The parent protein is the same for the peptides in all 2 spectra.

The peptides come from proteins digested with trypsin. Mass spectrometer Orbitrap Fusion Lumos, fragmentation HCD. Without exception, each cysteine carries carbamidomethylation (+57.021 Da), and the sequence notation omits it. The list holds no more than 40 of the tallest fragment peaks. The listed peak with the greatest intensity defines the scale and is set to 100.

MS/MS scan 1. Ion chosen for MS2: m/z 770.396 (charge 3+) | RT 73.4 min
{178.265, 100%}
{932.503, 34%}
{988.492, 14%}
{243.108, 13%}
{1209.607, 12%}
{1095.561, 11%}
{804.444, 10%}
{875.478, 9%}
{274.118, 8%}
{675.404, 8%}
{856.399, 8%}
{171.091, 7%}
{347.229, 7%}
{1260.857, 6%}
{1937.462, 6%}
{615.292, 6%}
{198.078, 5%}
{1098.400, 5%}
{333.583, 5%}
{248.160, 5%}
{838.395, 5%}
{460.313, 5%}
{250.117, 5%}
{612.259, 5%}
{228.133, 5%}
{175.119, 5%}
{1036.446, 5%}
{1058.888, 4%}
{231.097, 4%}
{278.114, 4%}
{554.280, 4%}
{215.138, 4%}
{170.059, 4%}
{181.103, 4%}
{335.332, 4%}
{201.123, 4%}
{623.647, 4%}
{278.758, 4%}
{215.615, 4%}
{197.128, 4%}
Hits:
1. NQMQIASTLLNYGAETNIVTK (0.99)
Ions assigned: b2 243.108 | y2 248.160 | y3 347.229 | y4 460.313 | b5 615.292 | y6 675.404 | y7 804.444 | b8-H2O 856.399 | y8 875.478 | y9 932.503 | y10 1095.561 | y11 1209.607

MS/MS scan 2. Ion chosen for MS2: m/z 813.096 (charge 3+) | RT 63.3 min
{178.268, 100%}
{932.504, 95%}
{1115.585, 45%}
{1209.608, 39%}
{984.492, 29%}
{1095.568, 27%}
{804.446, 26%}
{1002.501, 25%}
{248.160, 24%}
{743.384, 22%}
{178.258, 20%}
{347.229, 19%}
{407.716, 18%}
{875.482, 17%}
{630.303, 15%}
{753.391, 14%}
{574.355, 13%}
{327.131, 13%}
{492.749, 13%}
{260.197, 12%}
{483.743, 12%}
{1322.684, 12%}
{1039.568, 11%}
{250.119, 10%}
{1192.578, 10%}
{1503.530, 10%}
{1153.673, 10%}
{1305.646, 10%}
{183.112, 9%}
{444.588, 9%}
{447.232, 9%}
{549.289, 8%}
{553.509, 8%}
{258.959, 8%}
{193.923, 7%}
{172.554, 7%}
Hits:
1. KNQMQIASTLLNYGAETNIVTK (0.99)
Ions assigned: y2 248.160 | y3 347.229 | b7²⁺ 407.716 | b9-H2O²⁺ 492.749 | b10-H2O²⁺ 549.289 | y5 574.355 | b5 630.303 | b6 743.384 | b13²⁺ 753.391 | y7 804.446 | y8 875.482 | y9 932.504 | b9-H2O 984.492 | b9 1002.501 | y10 1095.568 | b10 1115.585 | y11-NH3 1192.578 | y11 1209.608 | y12 1322.684

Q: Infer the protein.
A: Ankyrin 2 (ANK2, A0A2I3MZ30, Papio anubis).